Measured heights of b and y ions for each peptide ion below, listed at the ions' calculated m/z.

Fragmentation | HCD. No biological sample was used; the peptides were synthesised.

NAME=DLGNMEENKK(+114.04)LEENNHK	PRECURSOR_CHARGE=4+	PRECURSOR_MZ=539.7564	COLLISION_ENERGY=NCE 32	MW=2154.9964
* '147.113': 62 "y1"
* '229.118': 44 "b2"
* '442.217': 14 "y7 2+"
* '512.258': 21 "y4"
* '563.286': 25 "y8 2+"
* '586.281': 28 "y13 3+"
* '624.295': 18 "y14 3+"
* '627.333': 25 "y9 2+"
* '641.300': 37 "y5"
* '643.302': 53 "y15 3+"
* '680.997': 12 "y16 3+"
* '684.355': 40 "y10 2+"
* '748.876': 56 "y11 2+"
* '770.343': 60 "y6"
* '813.398': 100 "y12 2+"
* '878.918': 51 "y13 2+"
* '883.427': 38 "y7"
$$$$

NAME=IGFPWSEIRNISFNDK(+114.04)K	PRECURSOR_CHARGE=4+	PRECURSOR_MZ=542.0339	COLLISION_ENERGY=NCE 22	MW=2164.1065
* '147.113': 2 "y1"
* '171.113': 6 "b2"
* '195.129': 2 "y2 2+"
* '309.664': 2 "y4 2+"
* '318.181': 9 "b3"
* '383.198': 2 "y5 2+"
* '389.251': 3 "y2"
* '504.278': 4 "y3"
* '600.812': 5 "b10 2+"
* '601.313': 7 "b5"
* '616.651': 100 "y14 3+"
* '618.321': 14 "y4"
* '657.354': 6 "b11 2+"
* '665.674': 19 "y15 3+"
* '674.870': 3 "y10 2+"
* '684.681': 16 "y16 3+"
* '700.870': 6 "b12 2+"
* '739.392': 5 "y11 2+"
* '765.389': 10 "y5"
* '774.404': 2 "b13 2+"
* '782.908': 10 "y12 2+"
* '817.388': 1 "b7"
* '852.421': 2 "y6"
* '875.947': 3 "y13 2+"
* '888.939': 1 "b15 2+"
* '924.474': 6 "y14 2+"
$$$$

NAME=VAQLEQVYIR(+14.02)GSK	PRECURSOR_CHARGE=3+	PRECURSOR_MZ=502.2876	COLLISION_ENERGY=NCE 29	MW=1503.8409
* '147.113': 4 "y1"
* '171.113': 29 "b2"
* '291.166': 4 "y3"
* '299.171': 13 "b3"
* '369.219': 7 "y6 2+"
* '418.753': 5 "y7 2+"
* '461.283': 6 "y4"
* '482.782': 15 "y8 2+"
* '541.298': 2 "b5"
* '547.304': 35 "y9 2+"
* '574.367': 9 "y5"
* '603.846': 72 "y10 2+"
* '667.875': 64 "y11 2+"
* '703.394': 100 "y12 2+"
* '737.430': 39 "y6"
* '836.499': 19 "y7"
* '964.557': 16 "y8"
* '1093.600': 14 "y9"
* '1206.684': 6 "y10"
$$$$

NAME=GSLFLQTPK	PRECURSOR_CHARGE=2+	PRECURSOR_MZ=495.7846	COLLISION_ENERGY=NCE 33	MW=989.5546
* '145.061': 6 "b2"
* '147.113': 17 "y1"
* '244.166': 73 "y2"
* '258.145': 11 "b3"
* '345.213': 32 "y3"
* '367.216': 2 "y6 2+"
* '405.213': 7 "b4"
* '423.758': 1 "y7 2+"
* '473.272': 27 "y4"
* '586.356': 80 "y5"
* '733.424': 100 "y6"
* '846.508': 10 "y7"
$$$$